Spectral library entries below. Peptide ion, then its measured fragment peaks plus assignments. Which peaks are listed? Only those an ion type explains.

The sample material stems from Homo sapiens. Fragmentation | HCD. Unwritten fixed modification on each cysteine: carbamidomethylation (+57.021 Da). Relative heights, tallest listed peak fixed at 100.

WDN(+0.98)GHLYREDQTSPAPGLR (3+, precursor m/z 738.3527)
110.0713	19	H immonium
136.0753	14	Y immonium
159.0913	81	W immonium
169.0966	6	internal PA
175.1186	22	y1
195.0879	5	internal GH
302.1123	8	b2
305.6862	12	y6++
310.1127	5	internal N(+0.98)GH
400.1145	5	b3-NH3
425.2494	13	y4-NH3
442.2758	26	y4
513.3132	6	y5
564.2416	5	internal YRED
583.2246	6	a5
594.1929	5	b5-NH3
610.3655	76	y6
611.2184	8	b5
635.7585	24	b10-NH3++
637.9802	16	y17+++
644.2719	13	b10++
663.8409	12	y12++
676.3232	10	y18+++
697.3981	26	y7
699.7878	6	b11-NH3++
708.2990	8	b11++
732.3439	11	p-H2O+++
732.6739	100	p-NH3+++
745.3712	39	y13++
749.8174	5	b12-H2O++
758.8188	5	b12++
793.8294	7	b13-NH3++
798.4467	18	y8
801.9131	44	y14++
870.4459	15	y15++
898.9537	31	y16++
909.4736	6	y9-NH3
926.5046	25	y9
947.9573	8	y17-NH3++
956.4657	43	y17++
1005.4661	5	y18-NH3++
1013.9804	31	y18++
1041.5255	5	y10
Estimated probability: 0.99

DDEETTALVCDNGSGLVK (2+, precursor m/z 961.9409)
102.0550	17	E immonium
130.0863	15	y1-NH3
147.1129	20	y1
203.0664	17	a2
217.0808	7	internal DE-CO
231.0613	49	b2
241.0816	18	internal EE-H2O
245.0762	15	internal DE
246.1806	12	y2
259.0926	29	internal EE
332.1100	7	a3
360.1041	44	b3
374.1181	15	internal DEE
416.2870	21	y4
471.1353	7	b4-H2O
489.1459	21	b4
503.3178	11	y5
560.3400	25	y6
572.1819	10	b5-H2O
590.1921	10	b5
674.3819	25	y7
744.2686	26	b7-H2O
789.4087	20	y8
932.4134	9	y9-NH3
949.4404	100	y9
1048.5105	83	y10
1161.5939	52	y11
1232.6285	45	y12
1333.6707	20	y13
1434.7185	11	y14
Estimated probability: 0.99

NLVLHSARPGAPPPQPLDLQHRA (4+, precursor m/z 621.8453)
110.0714	11	H immonium
183.1488	8	internal PL-CO
200.1390	24	a2
211.1440	3	internal PL
226.1190	5	internal PQ
228.1338	16	b2
251.1498	3	internal LH
309.1918	3	b3-H2O
323.1705	4	internal PPQ
326.1705	7	internal PLD
327.2027	13	b3
370.1950	2	y6++
383.2139	7	y3
405.2310	5	b12+++
420.2228	6	internal PPPQ
475.2636	19	y8++
511.2726	7	y4
550.3040	5	b11-NH3++
558.8165	100	b11++
607.3439	14	b12++
624.3572	15	y5
636.3451	3	y11++
655.8698	5	b13++
684.8699	3	y12++
739.3828	21	y6
768.4233	10	b15++
852.4683	6	y7
891.5109	2	b8
931.5010	2	y8-H2O
932.5002	4	y8-NH3
949.5191	46	y8
954.5129	3	y18++
1060.5549	3	y9-NH3
1077.5837	2	y9
1116.6281	3	b11
1174.6316	5	y10
Estimated probability: 0.99